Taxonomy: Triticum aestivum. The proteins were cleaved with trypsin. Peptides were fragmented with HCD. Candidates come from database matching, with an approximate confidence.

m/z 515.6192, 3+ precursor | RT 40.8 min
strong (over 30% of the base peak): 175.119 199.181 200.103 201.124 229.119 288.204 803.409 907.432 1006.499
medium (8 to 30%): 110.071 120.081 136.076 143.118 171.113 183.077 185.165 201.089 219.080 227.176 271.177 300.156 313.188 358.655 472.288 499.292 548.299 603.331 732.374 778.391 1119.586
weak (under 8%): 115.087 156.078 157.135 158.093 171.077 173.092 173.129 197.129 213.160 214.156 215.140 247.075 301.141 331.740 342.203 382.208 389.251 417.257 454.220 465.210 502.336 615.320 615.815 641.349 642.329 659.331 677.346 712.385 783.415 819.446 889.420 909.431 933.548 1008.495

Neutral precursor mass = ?
The m/z less the proton mass (1.00728), all multiplied by 3, is 1543.836 Da.

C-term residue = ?
Arginine (R)

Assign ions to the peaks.
175.119 (y1 +R) | 417.257 (y3 +NK) | 548.299 (y4 +M) | 677.346 (y5 +E) | 778.391 (y6 +T) | 907.432 (y7 +E) | 454.220 (y7(2+)) | 1006.499 (y8 +V) | 1119.586 (y9 +L) | 227.176 (b2 +LL) | 158.093 (y1-NH3) | 659.331 (y5-H2O) | 889.420 (y7-H2O) | 615.320 (y10-H2O(2+)) | 615.815 (y10-NH3(2+)) | 199.181 (a2) | 313.188 (int(LAQ)) | 342.203 (int(LVE))

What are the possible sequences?
1. LLAQLVETEMNKR [0.99]

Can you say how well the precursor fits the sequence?
That is an error of -2.2 ppm, since the calculated m/z is 515.6203.

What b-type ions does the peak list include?
b2.

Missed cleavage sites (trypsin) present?
The count is 1, after K12.